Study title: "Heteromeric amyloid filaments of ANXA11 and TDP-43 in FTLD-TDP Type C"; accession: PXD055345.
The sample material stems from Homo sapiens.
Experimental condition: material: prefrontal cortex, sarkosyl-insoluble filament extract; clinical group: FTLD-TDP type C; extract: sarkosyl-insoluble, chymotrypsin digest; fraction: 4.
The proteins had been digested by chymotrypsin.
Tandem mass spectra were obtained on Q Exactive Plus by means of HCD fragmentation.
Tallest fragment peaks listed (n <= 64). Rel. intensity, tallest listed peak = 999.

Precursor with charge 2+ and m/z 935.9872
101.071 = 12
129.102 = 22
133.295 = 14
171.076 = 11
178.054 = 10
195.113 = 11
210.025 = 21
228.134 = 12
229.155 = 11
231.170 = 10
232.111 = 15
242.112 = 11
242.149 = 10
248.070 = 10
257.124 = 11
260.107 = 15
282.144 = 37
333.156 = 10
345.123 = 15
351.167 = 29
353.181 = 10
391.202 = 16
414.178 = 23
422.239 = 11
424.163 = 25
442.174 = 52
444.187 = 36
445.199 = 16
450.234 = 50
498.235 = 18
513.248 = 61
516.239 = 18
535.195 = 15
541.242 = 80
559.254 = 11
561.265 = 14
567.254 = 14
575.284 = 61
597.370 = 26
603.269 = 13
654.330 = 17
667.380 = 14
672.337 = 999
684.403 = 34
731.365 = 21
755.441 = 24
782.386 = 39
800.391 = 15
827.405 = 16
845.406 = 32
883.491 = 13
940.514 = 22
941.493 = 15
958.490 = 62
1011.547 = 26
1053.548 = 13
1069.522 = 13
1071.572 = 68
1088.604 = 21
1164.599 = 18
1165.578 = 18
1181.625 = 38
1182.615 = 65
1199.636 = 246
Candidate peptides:
1. TSAGQASKNIIQPPSC(cam)VL: very strong
Formula: C79H135N23O27S
Calculated mass: 1869.9618 Da
Precursor mass error: -1.1 ppm
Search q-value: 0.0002
Source protein: Heterogeneous nuclear ribonucleoprotein L-like (HNRNPLL, Q8WVV9)
Neutral mass: 1869.960 Da
Order not shown by the fragments: T1-Q5, P14-S15, V17-L18
Matched peaks: 101.071: immonium Q; 171.076: b2-H2O; 195.113: internal PP; 228.134: internal NI; 231.170: y2; 232.111: internal C(cam)V-CO; 242.112: b3-H2O; 242.149: internal IQ; 248.070: internal SC(cam); 257.124: internal AGQ; 260.107: internal C(cam)V; 282.144: internal PPS; 345.123: internal PSC(cam); 391.202: y3; 442.174: internal PPSC(cam); 444.187: internal PSC(cam)V; 445.199: b5; 498.235: b6-H2O; 516.239: b6; 541.242: internal PPSC(cam)V; 575.284: y5; 603.269: b7; 654.330: y6-H2O; 672.337: y6; 731.365: b8; 782.386: y7-H2O; 800.391: y7; 827.405: b9-H2O; 845.406: b9; 958.490: b10; 1053.548: b11-H2O; 1071.572: b11; 1181.625: b12-H2O; 1182.615: b12-NH3; 1199.636: b12